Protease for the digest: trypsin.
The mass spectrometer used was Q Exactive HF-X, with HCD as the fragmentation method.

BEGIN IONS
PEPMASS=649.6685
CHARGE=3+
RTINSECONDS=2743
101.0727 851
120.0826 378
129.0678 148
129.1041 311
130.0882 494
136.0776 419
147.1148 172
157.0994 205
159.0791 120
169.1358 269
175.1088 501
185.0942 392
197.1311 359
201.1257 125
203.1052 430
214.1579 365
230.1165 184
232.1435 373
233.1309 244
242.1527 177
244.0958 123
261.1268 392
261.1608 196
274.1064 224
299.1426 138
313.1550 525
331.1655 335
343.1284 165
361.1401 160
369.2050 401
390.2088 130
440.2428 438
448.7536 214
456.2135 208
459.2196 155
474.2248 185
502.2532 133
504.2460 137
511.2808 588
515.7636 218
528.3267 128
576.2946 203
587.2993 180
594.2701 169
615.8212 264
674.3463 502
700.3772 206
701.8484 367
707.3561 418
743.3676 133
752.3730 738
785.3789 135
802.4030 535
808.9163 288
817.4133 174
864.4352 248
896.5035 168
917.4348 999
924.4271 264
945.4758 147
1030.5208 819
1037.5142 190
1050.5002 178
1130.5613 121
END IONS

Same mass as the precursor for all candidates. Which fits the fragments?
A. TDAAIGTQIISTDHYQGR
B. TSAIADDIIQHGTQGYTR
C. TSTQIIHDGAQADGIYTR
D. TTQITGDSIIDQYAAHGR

Answer: D
b and y ion matches: 1 for A, 1 for B, 0 for C and 16 for D.

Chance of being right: 99%
Explained peaks:
917.43  y8
101.07  Imm-Q
1030.52  y9
752.37  y14++
511.28  y5
802.40  y7
313.16  b3-H2O
674.35  y6
175.11  a2
440.24  y4
203.11  b2
136.08  Imm-Y
369.21  y3
185.09  b2-H2O
232.14  y2
701.85  y13++
214.16  internal QI-CO
331.17  b3
808.92  y15++
615.82  y11++
864.44  y16-NH3++
274.11  internal TGD
515.76  y9++
230.12  internal TQ
242.15  internal QI
361.14  internal TGDS
459.22  y8++
785.38  y7-NH3
743.37  y14-H2O++
201.13  internal SI
244.10  internal DQ
159.08  internal TG